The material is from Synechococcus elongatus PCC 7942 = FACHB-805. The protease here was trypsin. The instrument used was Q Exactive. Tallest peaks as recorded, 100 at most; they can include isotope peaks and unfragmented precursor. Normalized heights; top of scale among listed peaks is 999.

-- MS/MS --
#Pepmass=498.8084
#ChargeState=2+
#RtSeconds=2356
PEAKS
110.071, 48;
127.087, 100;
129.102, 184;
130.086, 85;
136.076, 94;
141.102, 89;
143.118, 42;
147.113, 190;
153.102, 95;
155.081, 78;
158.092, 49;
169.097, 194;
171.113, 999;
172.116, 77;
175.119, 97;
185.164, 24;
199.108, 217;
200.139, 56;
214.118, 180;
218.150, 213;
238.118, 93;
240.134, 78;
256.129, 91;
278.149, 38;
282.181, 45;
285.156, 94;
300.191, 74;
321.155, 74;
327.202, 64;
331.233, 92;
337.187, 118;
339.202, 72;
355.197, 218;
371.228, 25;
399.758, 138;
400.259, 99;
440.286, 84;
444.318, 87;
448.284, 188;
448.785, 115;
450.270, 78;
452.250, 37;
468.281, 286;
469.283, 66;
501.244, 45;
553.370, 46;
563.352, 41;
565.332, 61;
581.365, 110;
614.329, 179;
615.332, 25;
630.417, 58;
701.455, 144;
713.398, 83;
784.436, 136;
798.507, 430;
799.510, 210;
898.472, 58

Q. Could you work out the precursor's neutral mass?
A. First m/z − 1.00728, then × 2: 995.602 Da.

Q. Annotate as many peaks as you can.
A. a2 = 171.113, y8 = 798.507, internal PASVL = 468.281, internal PASV = 355.197, b2 = 199.108, y2 = 218.150, y8 M+1 = 799.510, internal PA = 169.097, y1 = 147.113, y9²⁺ = 448.284, y1-H2O = 129.102, y7 = 701.455, y8²⁺ = 399.758, y9²⁺ M+1 = 448.785, internal PASVLI = 581.365, y8²⁺ M+1 = 400.259, internal PAS-H2O = 238.118, y3 = 331.233, internal PAS = 256.129, internal PA-CO = 141.102, y4 = 444.318, y1-NH3 = 130.086, a2 M+1 = 172.116, internal SVL = 300.191, internal PASVL M+1 = 469.283, internal PPASVL = 565.332, y6 = 630.417, y2-H2O = 200.139, internal SVL-H2O = 282.181, b3-H2O = 278.149, internal PPASV = 452.250, internal ASVL = 371.228

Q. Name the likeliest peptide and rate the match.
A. TPPASVLIAK [confident]
Probable second peptide in the scan: VNAVLYYR, 2+, precursor 499.28. Ions: y1 = 175.119, b2 = 214.118, b3 = 285.156, y3 = 501.244, y4 = 614.329, y5 = 713.398, y6 = 784.436, y7 = 898.472